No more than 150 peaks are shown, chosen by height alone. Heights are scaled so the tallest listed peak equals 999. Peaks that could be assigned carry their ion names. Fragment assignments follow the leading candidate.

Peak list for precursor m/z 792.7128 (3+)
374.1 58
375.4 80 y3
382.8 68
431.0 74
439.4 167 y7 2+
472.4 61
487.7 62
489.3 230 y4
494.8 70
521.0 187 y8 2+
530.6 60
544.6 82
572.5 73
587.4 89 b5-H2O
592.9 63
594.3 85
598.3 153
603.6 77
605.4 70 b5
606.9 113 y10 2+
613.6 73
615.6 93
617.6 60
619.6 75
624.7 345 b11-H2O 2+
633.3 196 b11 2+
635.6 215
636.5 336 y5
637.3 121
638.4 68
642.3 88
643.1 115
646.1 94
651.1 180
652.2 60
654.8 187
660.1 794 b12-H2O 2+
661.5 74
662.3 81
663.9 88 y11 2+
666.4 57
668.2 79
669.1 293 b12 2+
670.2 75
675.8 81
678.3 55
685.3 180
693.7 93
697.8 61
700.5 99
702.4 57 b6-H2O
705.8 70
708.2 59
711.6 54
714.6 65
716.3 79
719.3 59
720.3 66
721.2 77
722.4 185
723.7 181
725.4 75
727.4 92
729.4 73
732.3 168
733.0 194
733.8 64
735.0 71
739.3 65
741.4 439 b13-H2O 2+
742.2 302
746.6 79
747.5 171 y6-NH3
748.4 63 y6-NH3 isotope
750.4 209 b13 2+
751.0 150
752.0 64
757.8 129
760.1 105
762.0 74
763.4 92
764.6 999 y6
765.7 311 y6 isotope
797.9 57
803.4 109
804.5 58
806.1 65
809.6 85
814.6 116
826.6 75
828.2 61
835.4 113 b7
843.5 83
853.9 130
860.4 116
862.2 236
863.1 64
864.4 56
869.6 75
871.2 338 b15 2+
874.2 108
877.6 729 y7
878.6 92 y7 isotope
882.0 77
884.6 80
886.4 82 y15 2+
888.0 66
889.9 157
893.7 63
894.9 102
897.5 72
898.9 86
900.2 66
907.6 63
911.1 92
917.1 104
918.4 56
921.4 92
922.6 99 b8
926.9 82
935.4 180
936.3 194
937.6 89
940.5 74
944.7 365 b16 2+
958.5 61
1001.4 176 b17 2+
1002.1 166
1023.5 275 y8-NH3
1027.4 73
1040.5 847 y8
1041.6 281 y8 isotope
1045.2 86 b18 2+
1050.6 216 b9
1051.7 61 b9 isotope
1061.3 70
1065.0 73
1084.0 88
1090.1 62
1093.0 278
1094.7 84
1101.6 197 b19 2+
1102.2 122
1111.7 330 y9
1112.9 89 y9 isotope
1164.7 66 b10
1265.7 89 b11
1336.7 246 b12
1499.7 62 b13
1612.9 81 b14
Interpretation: FTISRDDSQNTAYLQM[Oxidation]NSLR
Reliability: 0.80
Also possible: FTISRDN[Deamidated]SQNTAYLQM[Oxidation]NSLR, probability 0.05; something unlisted, probability 0.15
More than one peptide fits the precursor and some of the fragments.

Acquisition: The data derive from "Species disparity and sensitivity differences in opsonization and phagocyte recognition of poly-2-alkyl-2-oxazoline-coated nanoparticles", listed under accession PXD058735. enzyme=trypsin. The peptide ions were fragmented by CID; the mass spectrometer was LTQ Orbitrap. The fragment scans are low resolution (about ±0.5 m/z).